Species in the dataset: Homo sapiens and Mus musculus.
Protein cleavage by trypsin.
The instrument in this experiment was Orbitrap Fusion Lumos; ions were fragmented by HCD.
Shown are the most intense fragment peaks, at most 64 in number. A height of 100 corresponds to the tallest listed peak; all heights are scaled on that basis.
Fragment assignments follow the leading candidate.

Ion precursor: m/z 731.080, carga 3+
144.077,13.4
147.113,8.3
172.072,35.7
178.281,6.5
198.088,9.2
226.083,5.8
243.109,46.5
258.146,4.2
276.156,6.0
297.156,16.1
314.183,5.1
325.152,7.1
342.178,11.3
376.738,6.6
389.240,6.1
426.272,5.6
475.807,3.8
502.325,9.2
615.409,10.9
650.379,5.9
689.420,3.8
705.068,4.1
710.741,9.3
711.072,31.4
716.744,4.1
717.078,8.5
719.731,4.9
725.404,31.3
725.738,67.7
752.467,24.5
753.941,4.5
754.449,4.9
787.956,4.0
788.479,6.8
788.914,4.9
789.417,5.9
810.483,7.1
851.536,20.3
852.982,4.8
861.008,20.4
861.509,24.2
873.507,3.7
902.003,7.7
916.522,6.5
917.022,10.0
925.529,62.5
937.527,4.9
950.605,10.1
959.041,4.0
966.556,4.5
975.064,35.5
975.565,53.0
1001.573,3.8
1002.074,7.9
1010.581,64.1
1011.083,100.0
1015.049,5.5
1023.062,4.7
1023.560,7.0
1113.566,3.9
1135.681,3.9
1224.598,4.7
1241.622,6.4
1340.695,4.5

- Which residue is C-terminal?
  It is lysine (K).

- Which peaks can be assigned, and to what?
  y1 +K 147.11; y2 +E 276.16; y3 +L 389.24; y4 +L 502.33; y5 +L 615.41; y6 +H 752.47; y6++ 376.74; y7 +V 851.54; y7++ 426.27; y8 +V 950.61; y8++ 475.81; y10 +GQ 1135.68; y13++ +RNT 753.94; y14++ +L 810.48; y15++ +T 861.01; y16++ +E 925.53; y17++ +V 975.06; y17+++ 650.38; y18++ +A 1010.58; b1 +(+43.01)-Q 172.07; b2 +A 243.11; b3 +V 342.18; b10 1113.57; b11 +Q 1241.62; b12 +V 1340.70; b14++ +VH 788.91; b16++ +LL 902.00; b18++ +LE 1023.06; y2-H2O 258.15; y16-H2O++ 916.52; y16-NH3++ 917.02; y17-NH3++ 966.56; y18-H2O++ 1001.57; y18-NH3++ 1002.07; b2-NH3 226.08; b3-NH3 325.15; b11-NH3 1224.60; a1 144.08; a3 314.18; prec-NH3+++ 725.40; prec-NH3+++ iso1 725.74; y13++ iso1 754.45; b14++ iso1 789.42; y15++ iso1 861.51; y17++ iso1 975.57; y18++ iso1 1011.08; b18++ iso1 1023.56

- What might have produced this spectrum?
  (+43.01)-QAVETLRNTGQVVHLLLEK
Posterior probability: 85%